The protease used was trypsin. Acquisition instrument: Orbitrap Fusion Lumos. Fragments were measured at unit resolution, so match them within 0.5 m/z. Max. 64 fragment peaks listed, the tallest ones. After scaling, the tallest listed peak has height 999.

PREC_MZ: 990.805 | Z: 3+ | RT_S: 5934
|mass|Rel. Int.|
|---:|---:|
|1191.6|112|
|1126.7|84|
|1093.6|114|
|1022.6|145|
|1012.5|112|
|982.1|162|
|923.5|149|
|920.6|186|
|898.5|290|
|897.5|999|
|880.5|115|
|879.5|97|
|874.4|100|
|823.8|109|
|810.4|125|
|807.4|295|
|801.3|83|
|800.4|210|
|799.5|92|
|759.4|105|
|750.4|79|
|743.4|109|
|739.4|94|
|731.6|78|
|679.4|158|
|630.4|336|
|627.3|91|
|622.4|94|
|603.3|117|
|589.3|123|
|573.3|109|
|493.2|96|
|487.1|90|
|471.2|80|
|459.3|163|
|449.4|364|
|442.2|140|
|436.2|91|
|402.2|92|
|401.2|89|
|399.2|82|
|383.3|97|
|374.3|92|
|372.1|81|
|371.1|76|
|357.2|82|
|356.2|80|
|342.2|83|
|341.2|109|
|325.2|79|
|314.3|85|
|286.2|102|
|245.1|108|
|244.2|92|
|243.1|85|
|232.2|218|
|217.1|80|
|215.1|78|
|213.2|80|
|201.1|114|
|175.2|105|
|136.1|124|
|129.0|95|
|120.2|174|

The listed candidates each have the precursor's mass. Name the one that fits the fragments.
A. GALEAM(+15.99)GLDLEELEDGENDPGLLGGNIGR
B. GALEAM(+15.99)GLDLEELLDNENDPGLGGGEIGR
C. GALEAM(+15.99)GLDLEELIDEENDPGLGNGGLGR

It is C, GALEAM(+15.99)GLDLEELIDEENDPGLGNGGLGR.

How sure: 0.99
Ions assigned: 129.0: b2; 175.2: y1; 215.1: y2-NH3; 232.2: y2; 371.1: b4; 402.2: y4; 442.2: b5; 449.4: y10^2; 459.3: y5; 573.3: y6; 589.3: b6; 630.4: y7; 743.4: y8; 750.4: y15^2; 759.4: b8; 800.4: y9; 801.3: y9 iso1; 807.4: y16^2; 874.4: b9; 879.5: y10-H2O; 880.5: y10-NH3; 897.5: y10; 898.5: y10 iso1; 1012.5: y11; 1126.7: y12; 1191.6: y23^2